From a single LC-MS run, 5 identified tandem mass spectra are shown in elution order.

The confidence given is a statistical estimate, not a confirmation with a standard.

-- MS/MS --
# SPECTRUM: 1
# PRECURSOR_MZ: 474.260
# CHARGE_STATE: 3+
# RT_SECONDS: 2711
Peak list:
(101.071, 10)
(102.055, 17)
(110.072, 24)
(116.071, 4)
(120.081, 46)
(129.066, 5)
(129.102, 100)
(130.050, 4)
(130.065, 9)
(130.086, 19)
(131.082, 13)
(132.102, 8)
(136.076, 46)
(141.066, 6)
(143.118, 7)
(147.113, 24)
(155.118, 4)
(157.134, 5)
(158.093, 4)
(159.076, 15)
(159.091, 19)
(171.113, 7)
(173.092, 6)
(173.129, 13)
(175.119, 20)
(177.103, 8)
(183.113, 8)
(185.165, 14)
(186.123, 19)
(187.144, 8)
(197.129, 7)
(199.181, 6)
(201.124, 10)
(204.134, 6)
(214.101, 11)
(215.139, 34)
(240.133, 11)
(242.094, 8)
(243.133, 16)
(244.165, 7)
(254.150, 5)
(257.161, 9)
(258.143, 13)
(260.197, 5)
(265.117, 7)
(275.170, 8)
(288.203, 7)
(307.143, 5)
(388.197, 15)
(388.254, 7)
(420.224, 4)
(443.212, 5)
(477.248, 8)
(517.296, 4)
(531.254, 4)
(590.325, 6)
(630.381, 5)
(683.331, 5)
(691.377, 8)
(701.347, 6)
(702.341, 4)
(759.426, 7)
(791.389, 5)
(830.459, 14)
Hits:
1. LEYGKAELEIQK	0.99
Elemental formula: C64H105N15O21; Theoretical neutral mass: 1419.7609 Da; Neutral mass: 1419.758 Da
What each peak is:
129.102	y1-H2O
136.076	imm(Y)
215.139	a2
147.113	y1
130.086	y1-NH3
102.055	imm(E)
243.133	b2
830.459	y7
258.143	y2-NH3
101.071	imm(Q)
257.161	y2-H2O
275.170	y2
759.426	y6
388.254	y3
443.212	internal-AELE
630.381	y5
791.389	b7
420.224	internal-YGKA
517.296	y4

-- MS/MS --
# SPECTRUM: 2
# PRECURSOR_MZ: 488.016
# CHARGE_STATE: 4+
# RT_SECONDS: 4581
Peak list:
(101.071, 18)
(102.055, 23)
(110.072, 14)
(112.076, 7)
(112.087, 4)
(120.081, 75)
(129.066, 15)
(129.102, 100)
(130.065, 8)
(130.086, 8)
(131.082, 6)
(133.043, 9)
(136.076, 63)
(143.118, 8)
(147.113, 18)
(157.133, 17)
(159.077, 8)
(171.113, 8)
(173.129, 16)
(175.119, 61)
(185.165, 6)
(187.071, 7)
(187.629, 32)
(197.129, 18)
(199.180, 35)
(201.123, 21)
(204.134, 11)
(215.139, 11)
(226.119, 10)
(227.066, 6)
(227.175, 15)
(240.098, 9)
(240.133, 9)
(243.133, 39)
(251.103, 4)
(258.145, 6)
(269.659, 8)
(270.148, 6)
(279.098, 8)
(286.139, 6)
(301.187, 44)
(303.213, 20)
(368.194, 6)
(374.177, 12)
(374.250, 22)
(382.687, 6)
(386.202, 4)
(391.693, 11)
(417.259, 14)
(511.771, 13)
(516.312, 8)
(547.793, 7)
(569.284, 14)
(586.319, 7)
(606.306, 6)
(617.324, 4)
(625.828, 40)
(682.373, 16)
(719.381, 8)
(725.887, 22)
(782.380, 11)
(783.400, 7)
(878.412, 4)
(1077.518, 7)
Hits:
1. KEQLSLLDRFTEDAKR	0.99
Elemental formula: C84H141N25O28; Theoretical neutral mass: 1948.0378 Da; Neutral mass: 1948.035 Da
What each peak is:
120.081	imm(F)
175.119	y1
625.828	y10^2
187.629	y3^2
102.055	imm(E)
374.250	y3
725.887	y12^2
303.213	y2
101.071	imm(Q)
682.373	y11^2
569.284	y9^2
511.771	y8^2
240.133	b2-H2O
586.319	b5
368.194	b3-H2O
258.145	b2
112.087	imm(R-NH3)
386.202	b3

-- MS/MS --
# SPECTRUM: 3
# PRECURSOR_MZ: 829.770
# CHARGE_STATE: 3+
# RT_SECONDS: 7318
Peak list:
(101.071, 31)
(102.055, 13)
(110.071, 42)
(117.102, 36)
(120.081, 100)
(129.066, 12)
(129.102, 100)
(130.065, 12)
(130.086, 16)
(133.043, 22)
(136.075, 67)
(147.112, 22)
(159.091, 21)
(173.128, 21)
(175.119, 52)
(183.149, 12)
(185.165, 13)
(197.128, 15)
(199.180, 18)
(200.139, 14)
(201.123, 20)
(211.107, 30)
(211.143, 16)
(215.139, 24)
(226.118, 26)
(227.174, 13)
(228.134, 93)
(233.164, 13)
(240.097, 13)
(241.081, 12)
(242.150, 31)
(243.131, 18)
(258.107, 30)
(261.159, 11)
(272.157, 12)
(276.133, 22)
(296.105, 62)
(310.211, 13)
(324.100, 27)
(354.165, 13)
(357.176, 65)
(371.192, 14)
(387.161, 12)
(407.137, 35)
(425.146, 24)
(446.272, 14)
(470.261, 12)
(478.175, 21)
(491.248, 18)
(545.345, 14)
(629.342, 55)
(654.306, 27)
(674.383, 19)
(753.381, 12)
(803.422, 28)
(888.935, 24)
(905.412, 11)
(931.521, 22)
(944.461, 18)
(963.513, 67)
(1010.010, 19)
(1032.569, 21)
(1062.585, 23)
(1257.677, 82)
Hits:
1. VQEILQFQEDPQTKEEVASLR	0.90
Elemental formula: C108H175N29O38; Theoretical neutral mass: 2486.2653 Da; Neutral mass: 2486.288 Da
What each peak is:
120.081	imm(F)
228.134	b2
1257.677	y11
357.176	b3
629.342	y11^2
175.119	y1
101.071	imm(Q)
211.107	b2-NH3
803.422	y7
888.935	y15^2
931.521	y8
1032.569	y9
674.383	y6
944.461	y16-NH3^2
371.192	internal-QEI
200.139	a2
446.272	y4
545.345	y5
102.055	imm(E)
470.261	b4

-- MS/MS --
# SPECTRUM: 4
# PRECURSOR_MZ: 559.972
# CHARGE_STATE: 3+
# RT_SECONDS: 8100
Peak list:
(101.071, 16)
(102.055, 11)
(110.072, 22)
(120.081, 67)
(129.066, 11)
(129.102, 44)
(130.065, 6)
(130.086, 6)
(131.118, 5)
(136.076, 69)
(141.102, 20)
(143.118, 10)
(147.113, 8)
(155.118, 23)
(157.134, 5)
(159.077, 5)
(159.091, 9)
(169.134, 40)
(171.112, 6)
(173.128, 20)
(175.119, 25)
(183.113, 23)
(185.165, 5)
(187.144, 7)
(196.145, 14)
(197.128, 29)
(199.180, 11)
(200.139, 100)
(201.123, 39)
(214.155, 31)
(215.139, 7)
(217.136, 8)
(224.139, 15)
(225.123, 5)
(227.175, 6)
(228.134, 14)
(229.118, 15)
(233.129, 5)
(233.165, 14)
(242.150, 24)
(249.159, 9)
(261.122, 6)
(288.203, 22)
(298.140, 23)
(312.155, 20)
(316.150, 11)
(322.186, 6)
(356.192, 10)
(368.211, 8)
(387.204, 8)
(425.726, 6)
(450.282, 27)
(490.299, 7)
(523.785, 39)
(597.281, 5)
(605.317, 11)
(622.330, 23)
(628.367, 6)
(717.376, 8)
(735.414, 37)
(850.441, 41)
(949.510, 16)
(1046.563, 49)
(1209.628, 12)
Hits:
1. NIQIYPVDLGDKFR	0.99
Elemental formula: C77H120N20O22; Theoretical neutral mass: 1676.8886 Da; Neutral mass: 1676.894 Da
What each peak is:
200.139	a2
136.076	imm(Y)
120.081	imm(F)
1046.563	y9
850.441	y7
169.134	internal-PV-CO
523.785	y9^2
201.123	internal-DL-CO
735.414	y6
214.155	internal-IQ-CO
197.128	internal-PV
450.282	y3
175.119	y1
242.150	internal-IQ
622.330	y5
312.155	internal-PVD
949.510	y8
101.071	imm(Q)
229.118	internal-DL
228.134	b2
1209.628	y10
605.317	y10^2
356.192	b3
143.118	internal-LG-CO
368.211	y6^2
717.376	y12-NH3^2
425.726	y7^2
322.186	y2
261.122	internal-YP
171.112	internal-LG
233.129	internal-YP-CO

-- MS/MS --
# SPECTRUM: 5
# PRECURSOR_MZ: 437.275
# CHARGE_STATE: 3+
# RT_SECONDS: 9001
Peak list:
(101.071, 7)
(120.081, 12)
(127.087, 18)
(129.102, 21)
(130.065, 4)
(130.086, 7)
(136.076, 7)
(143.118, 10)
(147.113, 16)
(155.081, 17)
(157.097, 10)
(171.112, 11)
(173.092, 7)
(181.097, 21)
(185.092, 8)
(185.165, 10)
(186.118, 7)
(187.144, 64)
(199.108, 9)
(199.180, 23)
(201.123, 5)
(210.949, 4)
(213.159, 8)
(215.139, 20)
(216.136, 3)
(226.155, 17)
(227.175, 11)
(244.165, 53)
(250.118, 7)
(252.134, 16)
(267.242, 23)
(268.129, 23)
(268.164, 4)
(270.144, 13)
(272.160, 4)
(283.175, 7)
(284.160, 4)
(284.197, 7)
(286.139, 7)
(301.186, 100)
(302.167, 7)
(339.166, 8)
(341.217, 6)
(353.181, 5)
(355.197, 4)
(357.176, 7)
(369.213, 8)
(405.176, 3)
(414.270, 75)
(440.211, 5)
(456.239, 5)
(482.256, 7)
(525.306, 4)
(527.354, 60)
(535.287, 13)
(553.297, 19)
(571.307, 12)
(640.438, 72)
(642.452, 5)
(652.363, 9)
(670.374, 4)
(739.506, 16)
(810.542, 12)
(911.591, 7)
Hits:
1. TLSPTAVLILGPK	0.99
Elemental formula: C61H108N14O17; Theoretical neutral mass: 1308.8017 Da; Neutral mass: 1308.803 Da
What each peak is:
301.186	y3
414.270	y4
640.438	y6
187.144	a2
527.354	y5
244.165	y2
199.180	internal-LI-CO
268.129	internal-SPT-H2O
129.102	y1-H2O
181.097	internal-PT-H2O
215.139	b2
553.297	b6-H2O
127.087	internal-GP-CO
226.155	y2-H2O
155.081	internal-GP
147.113	y1
739.506	y7
252.134	internal-PTA-H2O
270.144	internal-PTA
571.307	b6
810.542	y8
171.112	internal-AV
227.175	internal-LI
143.118	internal-AV-CO
185.165	internal-VL-CO
157.097	internal-SP-CO
652.363	b7-H2O
199.108	internal-PT
185.092	internal-SP
213.159	internal-VL
369.213	internal-PTAV
482.256	b5-H2O
284.197	internal-AVL
283.175	y3-H2O
130.086	y1-NH3
286.139	internal-SPT
173.092	internal-TA
302.167	b3
357.176	internal-SPTA
911.591	y9
201.123	internal-LS
284.160	b3-H2O
670.374	b7
268.164	internal-LGP
272.160	internal-TAV

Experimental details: Source organism: Homo sapiens. Experimental condition: material: peripheral blood mononuclear cells; treatment: inflammatory stimulation plus dexamethasone; extract: cytoplasmic proteins. Precursors were fragmented using HCD.